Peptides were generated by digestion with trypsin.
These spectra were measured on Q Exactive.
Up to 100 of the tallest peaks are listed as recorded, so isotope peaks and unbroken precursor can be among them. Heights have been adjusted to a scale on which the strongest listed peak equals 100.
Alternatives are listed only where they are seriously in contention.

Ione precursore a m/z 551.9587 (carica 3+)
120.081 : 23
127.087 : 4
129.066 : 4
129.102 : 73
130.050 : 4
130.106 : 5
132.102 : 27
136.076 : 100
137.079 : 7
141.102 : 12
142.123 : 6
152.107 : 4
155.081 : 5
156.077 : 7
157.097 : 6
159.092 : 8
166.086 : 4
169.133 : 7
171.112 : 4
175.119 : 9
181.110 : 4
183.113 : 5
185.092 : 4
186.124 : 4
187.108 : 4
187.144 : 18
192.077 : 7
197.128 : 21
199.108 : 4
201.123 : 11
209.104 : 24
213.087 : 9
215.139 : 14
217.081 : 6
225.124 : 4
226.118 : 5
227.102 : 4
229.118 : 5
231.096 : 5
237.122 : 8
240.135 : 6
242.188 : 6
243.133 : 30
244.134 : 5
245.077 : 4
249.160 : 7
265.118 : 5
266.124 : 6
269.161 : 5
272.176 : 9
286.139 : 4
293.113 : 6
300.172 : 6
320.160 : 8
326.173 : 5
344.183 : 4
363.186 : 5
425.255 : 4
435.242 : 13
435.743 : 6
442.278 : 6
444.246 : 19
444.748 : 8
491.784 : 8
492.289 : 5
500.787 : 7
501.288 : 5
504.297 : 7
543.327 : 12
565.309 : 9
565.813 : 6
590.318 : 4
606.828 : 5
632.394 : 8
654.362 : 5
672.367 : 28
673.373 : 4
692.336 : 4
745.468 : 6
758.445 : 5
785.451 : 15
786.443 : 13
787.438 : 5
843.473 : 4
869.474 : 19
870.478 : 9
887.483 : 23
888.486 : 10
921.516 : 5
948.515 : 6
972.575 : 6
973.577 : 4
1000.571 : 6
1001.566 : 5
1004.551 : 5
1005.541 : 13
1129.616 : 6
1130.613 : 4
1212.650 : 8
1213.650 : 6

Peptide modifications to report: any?
No reportable modification.

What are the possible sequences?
{"AHGPRAPVTIETYEL": "confident"}

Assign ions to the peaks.
132.102 is y1, 209.104 is b2, 266.124 is b3, 590.318 is b6, 344.183 is b7^2+, 786.443 is b8, 887.483 is b9, 444.246 is b9^2+, 1000.571 is b10, 500.787 is b10^2+, 1129.616 is b11, 565.309 is b11^2+, 243.133 is y2-H2O, 869.474 is b9-H2O, 435.242 is b9-H2O^2+, 491.784 is b10-H2O^2+, 1212.650 is b12-H2O, 606.828 is b12-H2O^2+, 181.110 is a2, 758.445 is a8, 972.575 is a10, 136.076 is Y immonium, 137.079 is Y immonium isotope, 244.134 is y2-H2O isotope, 435.743 is b9-H2O^2+ isotope, 444.748 is b9^2+ isotope, 492.289 is b10-H2O^2+ isotope, 501.288 is b10^2+ isotope, 565.813 is b11^2+ isotope, 870.478 is b9-H2O isotope, 888.486 is b9 isotope, 973.577 is a10 isotope, 1001.566 is b10 isotope, 1130.613 is b11 isotope, 1213.650 is b12-H2O isotope

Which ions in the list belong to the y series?
y1.

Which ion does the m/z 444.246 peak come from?
That's b9^2+ at m/z 444.246, in other words the first 9 residues (AHGPRAPVT), charge 2+.

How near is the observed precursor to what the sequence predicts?
theoretical_mz=551.9580; error=+1.2 ppm.